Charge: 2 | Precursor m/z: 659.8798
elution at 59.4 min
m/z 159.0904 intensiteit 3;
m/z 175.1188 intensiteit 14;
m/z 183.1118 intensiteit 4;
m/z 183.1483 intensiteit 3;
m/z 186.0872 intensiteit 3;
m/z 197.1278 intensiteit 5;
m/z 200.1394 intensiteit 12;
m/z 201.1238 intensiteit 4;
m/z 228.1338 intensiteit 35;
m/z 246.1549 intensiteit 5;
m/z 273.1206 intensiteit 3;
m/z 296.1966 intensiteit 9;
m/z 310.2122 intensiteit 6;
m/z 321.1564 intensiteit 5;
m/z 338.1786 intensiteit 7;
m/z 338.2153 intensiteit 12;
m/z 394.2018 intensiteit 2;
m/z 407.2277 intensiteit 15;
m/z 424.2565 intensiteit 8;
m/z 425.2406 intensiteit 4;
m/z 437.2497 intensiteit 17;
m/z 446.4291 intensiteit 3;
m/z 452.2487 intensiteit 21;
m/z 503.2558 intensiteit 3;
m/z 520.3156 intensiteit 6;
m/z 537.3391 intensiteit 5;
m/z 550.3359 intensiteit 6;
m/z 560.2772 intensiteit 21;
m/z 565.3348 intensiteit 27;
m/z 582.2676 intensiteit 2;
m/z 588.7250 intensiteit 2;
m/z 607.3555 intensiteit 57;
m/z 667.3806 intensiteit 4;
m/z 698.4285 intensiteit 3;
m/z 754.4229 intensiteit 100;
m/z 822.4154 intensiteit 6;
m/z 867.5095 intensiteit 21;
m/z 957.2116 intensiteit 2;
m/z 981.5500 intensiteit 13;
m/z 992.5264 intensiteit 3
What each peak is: 175.1188 (y1) | 338.1786 (y2) | 437.2497 (y3) | 550.3359 (y4) | 607.3555 (y5) | 754.4229 (y6) | 867.5095 (y7) | 981.5500 (y8) | 452.2487 (b4) | 565.3348 (b5) | 321.1564 (y2-NH3) | 197.1278 (a2) | 310.2122 (a3) | 424.2565 (a4) | 537.3391 (a5) | 200.1394 (int(LN-CO)) | 228.1338 (int(LN))
Assignment: [Gln->pyro-Glu]-QLLNIFGIVYR, 99%
Monoisotopic mass: 1317.7445 Da
Share of listed intensity explained: 75%
Backbone bonds with an ion: 8 of 10
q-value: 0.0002

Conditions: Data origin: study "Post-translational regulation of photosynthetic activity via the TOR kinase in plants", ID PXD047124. Source species: Nicotiana benthamiana. Sample details: material: leaf; treatment: biotin labelling; time: 2 h; extract: streptavidin enrichment of biotinylated proteins. Proteins were cut into peptides with trypsin. The peptide ions were fragmented by HCD; the mass spectrometer was Q Exactive.